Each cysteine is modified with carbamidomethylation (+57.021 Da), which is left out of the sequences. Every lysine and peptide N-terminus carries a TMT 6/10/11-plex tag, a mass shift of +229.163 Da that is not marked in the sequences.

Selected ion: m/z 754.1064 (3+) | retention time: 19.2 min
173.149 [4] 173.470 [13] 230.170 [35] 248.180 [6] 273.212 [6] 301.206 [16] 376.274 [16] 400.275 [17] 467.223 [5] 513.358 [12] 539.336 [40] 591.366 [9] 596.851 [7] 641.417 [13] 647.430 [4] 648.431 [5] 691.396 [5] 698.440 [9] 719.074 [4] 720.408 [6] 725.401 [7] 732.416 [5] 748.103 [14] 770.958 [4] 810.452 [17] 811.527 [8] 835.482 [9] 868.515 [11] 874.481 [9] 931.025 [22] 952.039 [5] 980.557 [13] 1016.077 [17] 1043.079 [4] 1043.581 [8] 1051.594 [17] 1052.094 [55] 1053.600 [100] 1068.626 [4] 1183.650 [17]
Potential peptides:
1) AVLQGIQEDKESQK (99%)
Elemental formula: C90[13C]12H173N22[15N]3O31
Intensity explained: 57%
Bonds covered: 11 of 13
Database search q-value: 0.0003
Protein: DNA primase large subunit (CTHT_0068380, G0SH20)
Location: 430-443
Precursor neutral mass: 2259.297 Da
Labelled peaks:
- intact tag, 230.170
- a(1), 273.212
- b(1), 301.206
- y(1), 376.274
- b(2), 400.275
- b(3), 513.358
- y(5)++, 539.336
- y(3), 591.366
- y(6)++, 596.851
- b(4), 641.417
- b(5), 698.440
- y(4), 720.408
- y(8)++, 725.401
- prec-H2O+++, 748.103
- b(10)++, 770.958
- y(10)++, 810.452
- b(6), 811.527
- b(11)++, 835.482
- y(11)++, 874.481
- y(12)++, 931.025
- y(13)++, 980.557
- b(8)-NH3, 1051.594
- b(8), 1068.626
- b(9), 1183.650

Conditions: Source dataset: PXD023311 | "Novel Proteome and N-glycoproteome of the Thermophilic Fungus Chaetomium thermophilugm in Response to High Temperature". The sample was sourced from Thermochaetoides thermophila. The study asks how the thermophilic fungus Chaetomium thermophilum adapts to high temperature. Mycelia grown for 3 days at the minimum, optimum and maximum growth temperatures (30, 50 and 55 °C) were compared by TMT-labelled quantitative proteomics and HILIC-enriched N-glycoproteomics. The sample: strain: CGMCC 3.17990; material: mycelium; medium: CCM medium; time: 3 days growth; temperature: 30, 50 and 55 °C mixed in one TMT set; fraction: 1. Proteins were subjected to digestion with trypsin. Instrument: Q Exactive Plus; fragmentation: HCD.